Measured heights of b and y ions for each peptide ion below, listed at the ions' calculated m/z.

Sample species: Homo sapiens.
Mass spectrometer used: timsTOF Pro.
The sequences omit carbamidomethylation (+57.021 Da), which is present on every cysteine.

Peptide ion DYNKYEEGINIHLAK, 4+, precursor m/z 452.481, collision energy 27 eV
279.098,533 [b2]
404.756,1000 [y7^2+]
468.293,933 [y4]
497.788,743 [y9^2+]
562.309,705 [y10^2+]
581.377,771 [y5]
643.841,886 [y11^2+]
684.299,619 [b5]
695.420,448 [y6]
808.504,609 [y7]

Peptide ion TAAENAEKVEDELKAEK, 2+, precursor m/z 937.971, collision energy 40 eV
244.129,1000 [b3]
347.193,322 [y3]
373.172,420 [b4]
832.441,294 [y7]
961.484,392 [y8]
1043.500,392 [b10]
1388.727,294 [y12]

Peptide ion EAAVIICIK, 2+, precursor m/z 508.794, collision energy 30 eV
272.124,813 [b3]
371.193,589 [b4]
420.228,873 [y3]
533.312,1000 [y4]
646.396,866 [y5]
745.464,507 [y6]
816.501,246 [y7]
870.475,381 [b8]

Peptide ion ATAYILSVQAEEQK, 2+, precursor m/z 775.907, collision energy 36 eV
404.214,547 [y3]
407.193,609 [b4]
520.277,335 [b5]
533.257,866 [y4]
604.294,872 [y5]
633.361,1000 [b6]
720.393,291 [b7]
732.352,369 [y6]
819.461,56 [b8]
831.421,235 [y7]
918.453,933 [y8]
1018.557,162 [b10]
1031.537,721 [y9]
1144.621,464 [y10]
1147.599,318 [b11]
1307.684,268 [y11]
1378.721,106 [y12]

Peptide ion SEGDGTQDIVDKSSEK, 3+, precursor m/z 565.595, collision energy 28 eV
363.187,300 [y3]
396.709,354 [y7^2+]
446.152,367 [b5]
450.219,167 [y4]
510.764,371 [y9^2+]
578.314,283 [y5]
625.317,408 [y11^2+]
653.828,587 [y12^2+]
693.341,325 [y6]
710.315,675 [b14^2+]
711.341,304 [y13^2+]
739.852,1000 [y14^2+]
792.410,125 [y7]
905.494,121 [y8]
1020.521,192 [y9]